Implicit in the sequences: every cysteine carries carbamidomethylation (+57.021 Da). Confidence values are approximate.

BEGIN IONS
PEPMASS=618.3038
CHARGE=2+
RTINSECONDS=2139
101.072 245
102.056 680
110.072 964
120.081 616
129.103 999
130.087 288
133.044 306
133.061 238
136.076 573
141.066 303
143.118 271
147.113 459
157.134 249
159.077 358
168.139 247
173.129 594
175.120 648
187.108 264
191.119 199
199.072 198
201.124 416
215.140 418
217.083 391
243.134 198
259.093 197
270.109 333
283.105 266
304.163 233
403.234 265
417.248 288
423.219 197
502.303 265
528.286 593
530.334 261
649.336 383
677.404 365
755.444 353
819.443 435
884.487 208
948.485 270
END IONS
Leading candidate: ASEEGIM(+15.99)VVER
Confidence: 99%
Monoisotopic mass: 1234.5864 Da
Intensity explained: 32%
Bonds covered: 8 of 10
Precursor neutral mass: 1234.593 Da
Stretches of unproven order: A1-S2, G5-I6
Annotated peaks: 102.056 is Imm-E | 141.066 is b2-H2O | 159.077 is b2 | 175.120 is y1 | 270.109 is b3-H2O | 304.163 is y2 | 403.234 is y3 | 502.303 is y4 | 649.336 is y5 | 755.444 is y7-CH4SO | 819.443 is y7 | 884.487 is y8-CH4SO | 948.485 is y8

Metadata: Protease: trypsin. Acquired on Q Exactive with HCD.